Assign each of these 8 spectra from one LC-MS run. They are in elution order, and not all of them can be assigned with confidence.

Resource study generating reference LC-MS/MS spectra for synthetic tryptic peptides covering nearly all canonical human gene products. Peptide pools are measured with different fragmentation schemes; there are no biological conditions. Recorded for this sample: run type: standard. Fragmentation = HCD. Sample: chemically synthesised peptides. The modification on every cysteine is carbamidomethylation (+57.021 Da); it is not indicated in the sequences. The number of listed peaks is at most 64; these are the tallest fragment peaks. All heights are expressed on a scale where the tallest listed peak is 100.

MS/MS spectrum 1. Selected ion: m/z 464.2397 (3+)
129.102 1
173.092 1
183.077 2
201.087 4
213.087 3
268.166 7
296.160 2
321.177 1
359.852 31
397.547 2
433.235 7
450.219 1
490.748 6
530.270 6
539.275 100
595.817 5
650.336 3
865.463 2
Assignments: 321.18 [y(3)] | 450.22 [y(4)] | 650.34 [y(6)] | 865.46 [y(8)] | 433.24 [y(8)^2+] | 490.75 [y(9)^2+] | 539.28 [y(10)^2+] | 359.85 [y(10)^3+] | 595.82 [y(11)^2+] | 397.55 [y(11)^3+] | 201.09 [b(2)] | 129.10 [y(1)-18] | 530.27 [y(10)-18^2+] | 183.08 [b(2)-18] | 296.16 [b(3)-18] | 173.09 [a(2)] | 213.09 [int. PD]
Suggested sequence: EAIPDSKSLESSK - 0.99
Error: -1.1 ppm

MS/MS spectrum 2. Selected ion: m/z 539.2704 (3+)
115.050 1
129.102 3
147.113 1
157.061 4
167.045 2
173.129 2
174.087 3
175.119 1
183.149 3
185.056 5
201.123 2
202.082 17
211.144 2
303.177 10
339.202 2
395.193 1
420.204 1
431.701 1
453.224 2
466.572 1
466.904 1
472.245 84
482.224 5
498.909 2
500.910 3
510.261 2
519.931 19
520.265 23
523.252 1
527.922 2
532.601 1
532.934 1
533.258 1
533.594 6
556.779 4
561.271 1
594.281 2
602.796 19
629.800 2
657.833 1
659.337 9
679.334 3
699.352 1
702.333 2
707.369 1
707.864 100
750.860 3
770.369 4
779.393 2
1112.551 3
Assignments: 175.12 [y(1)] | 303.18 [y(2)] | 431.70 [y(6)^2+] | 482.22 [y(7)^2+] | 602.80 [y(9)^2+] | 659.34 [y(10)^2+] | 707.86 [y(11)^2+] | 472.25 [y(11)^3+] | 510.26 [y(12)^3+] | 202.08 [b(2)] | 594.28 [y(9)-17^2+] | 699.35 [y(11)-17^2+] | 185.06 [b(2)-17] | 395.19 [b(4)-17] | 523.25 [b(5)-17] | 174.09 [a(2)] | 533.59 [p-17^3+] | 183.15 [int. PL-28] | 211.14 [int. PL] | 339.20 [int. PLQ]
Suggested sequence: SNPLQLTCRQDQR - 0.99
Error: -0.2 ppm

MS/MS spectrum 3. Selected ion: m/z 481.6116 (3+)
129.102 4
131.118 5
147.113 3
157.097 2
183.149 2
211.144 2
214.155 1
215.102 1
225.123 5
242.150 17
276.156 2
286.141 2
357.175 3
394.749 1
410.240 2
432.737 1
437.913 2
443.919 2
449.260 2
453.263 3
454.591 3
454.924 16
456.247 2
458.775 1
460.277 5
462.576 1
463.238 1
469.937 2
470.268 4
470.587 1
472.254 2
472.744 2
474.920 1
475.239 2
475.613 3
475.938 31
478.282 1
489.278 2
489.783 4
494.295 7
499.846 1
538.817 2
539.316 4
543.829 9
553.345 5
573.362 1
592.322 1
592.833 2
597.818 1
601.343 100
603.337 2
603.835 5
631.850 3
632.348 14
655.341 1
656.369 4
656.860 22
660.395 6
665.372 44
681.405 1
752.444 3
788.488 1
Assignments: 147.11 [y(1)] | 276.16 [y(2)] | 460.28 [y(4)] | 573.36 [y(5)] | 660.40 [y(6)] | 788.49 [y(7)] | 394.75 [y(7)^2+] | 458.78 [y(8)^2+] | 494.30 [y(9)^2+] | 543.83 [y(10)^2+] | 601.34 [y(11)^2+] | 665.37 [y(12)^2+] | 443.92 [y(12)^3+] | 242.15 [b(2)] | 357.18 [b(3)] | 456.25 [b(4)] | 655.34 [b(6)] | 129.10 [y(1)-18] | 592.83 [y(11)-17^2+] | 656.37 [y(12)-18^2+] | 656.86 [y(12)-17^2+] | 225.12 [b(2)-17] | 214.16 [a(2)] | 475.61 [p-18^3+] | 475.94 [p-17^3+] | 215.10 [int. DV] | 286.14 [int. DVA]
Suggested sequence: LQDVAQKSIAIEK - 0.99
Error: -0.7 ppm

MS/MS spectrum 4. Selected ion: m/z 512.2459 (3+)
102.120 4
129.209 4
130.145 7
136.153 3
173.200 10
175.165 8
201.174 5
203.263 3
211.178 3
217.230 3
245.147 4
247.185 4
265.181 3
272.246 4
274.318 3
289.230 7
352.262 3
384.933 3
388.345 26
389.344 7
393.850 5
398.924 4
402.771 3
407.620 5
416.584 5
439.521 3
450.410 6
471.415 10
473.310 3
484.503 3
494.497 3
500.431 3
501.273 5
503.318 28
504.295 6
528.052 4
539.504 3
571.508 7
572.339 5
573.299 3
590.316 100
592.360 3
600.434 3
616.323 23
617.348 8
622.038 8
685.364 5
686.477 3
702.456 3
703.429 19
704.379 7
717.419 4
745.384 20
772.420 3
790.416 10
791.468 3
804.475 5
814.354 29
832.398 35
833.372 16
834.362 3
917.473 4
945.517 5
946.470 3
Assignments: 790.42 [y(7)] | 685.36 [y(6)-18] | 814.35 [b(7)-18]
Suggested sequence: ARSWDESLSDVNR - 0.60

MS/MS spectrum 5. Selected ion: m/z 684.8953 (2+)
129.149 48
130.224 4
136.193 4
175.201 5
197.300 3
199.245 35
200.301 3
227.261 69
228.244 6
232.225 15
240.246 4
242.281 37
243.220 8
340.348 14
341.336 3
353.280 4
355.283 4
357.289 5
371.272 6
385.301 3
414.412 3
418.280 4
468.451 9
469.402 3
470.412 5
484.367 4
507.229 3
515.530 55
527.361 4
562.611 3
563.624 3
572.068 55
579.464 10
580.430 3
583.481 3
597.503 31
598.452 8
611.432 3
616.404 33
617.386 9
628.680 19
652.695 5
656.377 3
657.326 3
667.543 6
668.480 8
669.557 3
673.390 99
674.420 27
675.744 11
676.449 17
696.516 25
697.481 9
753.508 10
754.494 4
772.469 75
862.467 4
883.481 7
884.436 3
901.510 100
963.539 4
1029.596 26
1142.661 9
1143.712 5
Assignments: none made
Suggested sequence: LLLKEVGPTGEGR - 0.60

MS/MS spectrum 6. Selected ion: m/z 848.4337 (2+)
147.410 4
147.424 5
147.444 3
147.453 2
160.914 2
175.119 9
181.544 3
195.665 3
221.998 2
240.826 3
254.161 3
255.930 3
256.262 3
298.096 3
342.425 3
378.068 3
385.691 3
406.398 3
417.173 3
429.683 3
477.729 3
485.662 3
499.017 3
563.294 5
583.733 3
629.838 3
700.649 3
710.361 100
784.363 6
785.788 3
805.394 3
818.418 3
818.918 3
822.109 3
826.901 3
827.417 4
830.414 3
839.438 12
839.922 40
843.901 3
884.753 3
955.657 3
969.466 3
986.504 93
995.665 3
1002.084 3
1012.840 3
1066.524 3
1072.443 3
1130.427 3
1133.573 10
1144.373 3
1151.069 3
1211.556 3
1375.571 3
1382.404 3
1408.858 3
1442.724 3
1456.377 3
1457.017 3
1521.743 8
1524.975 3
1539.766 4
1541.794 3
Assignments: 175.12 [y(1)] | 563.29 [y(4)] | 710.36 [y(5)] | 1066.52 [y(8)] | 254.16 [b(2)] | 986.50 [b(8)] | 1133.57 [b(9)] | 1521.74 [b(12)] | 839.92 [p-17^2+]
Suggested sequence: PRVNYLQDFPYQR - 0.90
Error: -0.0 ppm

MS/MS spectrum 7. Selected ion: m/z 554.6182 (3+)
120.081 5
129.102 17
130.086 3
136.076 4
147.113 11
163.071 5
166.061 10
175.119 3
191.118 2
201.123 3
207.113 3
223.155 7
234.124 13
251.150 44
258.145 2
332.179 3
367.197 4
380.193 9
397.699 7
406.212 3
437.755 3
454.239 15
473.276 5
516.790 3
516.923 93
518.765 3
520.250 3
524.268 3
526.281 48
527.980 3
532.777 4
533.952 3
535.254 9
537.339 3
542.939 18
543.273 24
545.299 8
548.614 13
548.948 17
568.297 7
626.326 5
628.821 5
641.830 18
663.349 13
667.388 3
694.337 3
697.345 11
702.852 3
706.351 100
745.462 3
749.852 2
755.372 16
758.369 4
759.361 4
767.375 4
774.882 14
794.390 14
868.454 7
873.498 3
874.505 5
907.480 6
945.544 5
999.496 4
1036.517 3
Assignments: 147.11 [y(1)] | 406.21 [y(3)] | 535.25 [y(4)] | 663.35 [y(5)] | 332.18 [y(5)^2+] | 794.39 [y(6)] | 397.70 [y(6)^2+] | 907.48 [y(7)] | 454.24 [y(7)^2+] | 1036.52 [y(8)] | 518.77 [y(8)^2+] | 568.30 [y(9)^2+] | 641.83 [y(10)^2+] | 706.35 [y(11)^2+] | 774.88 [y(12)^2+] | 516.92 [y(12)^3+] | 251.15 [b(2)] | 380.19 [b(3)] | 626.33 [b(5)] | 755.37 [b(6)] | 868.45 [b(7)] | 999.50 [b(8)] | 628.82 [b(10)^2+] | 694.34 [b(11)^2+] | 758.37 [b(12)^2+] | 129.10 [y(1)-18] | 130.09 [y(1)-17] | 258.15 [y(2)-17] | 697.35 [y(11)-18^2+] | 749.85 [b(12)-17^2+] | 223.16 [a(2)] | 548.61 [p-18^3+] | 548.95 [p-17^3+] | 120.08 [immonium F]
Suggested sequence: LHEFVEIMKEMQK - 0.99
Error: +0.7 ppm

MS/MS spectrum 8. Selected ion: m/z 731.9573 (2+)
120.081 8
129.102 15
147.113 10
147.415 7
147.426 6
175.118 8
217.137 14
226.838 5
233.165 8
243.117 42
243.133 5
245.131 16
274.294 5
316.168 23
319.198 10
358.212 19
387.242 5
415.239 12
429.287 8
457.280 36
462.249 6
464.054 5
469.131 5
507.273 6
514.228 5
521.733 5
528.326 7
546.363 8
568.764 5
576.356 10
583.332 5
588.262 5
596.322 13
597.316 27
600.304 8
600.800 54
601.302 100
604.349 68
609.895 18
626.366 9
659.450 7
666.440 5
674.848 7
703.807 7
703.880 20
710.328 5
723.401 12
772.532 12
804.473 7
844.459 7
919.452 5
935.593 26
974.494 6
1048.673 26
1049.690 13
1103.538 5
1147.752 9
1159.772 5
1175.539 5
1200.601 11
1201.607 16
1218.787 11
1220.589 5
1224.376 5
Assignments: 147.11 [y(1)] | 319.20 [y(3)] | 546.36 [y(5)] | 659.45 [y(6)] | 772.53 [y(7)] | 935.59 [y(8)] | 1048.67 [y(9)] | 1147.75 [y(10)] | 1218.79 [y(11)] | 609.90 [y(11)^2+] | 666.44 [y(12)^2+] | 245.13 [b(2)] | 316.17 [b(3)] | 415.24 [b(4)] | 528.33 [b(5)] | 804.47 [b(7)] | 129.10 [y(1)-18] | 429.29 [y(4)-18] | 217.14 [a(2)] | 387.24 [a(4)]
Suggested sequence: MLAVLYLLVKTAK - 0.99
Error: +0.5 ppm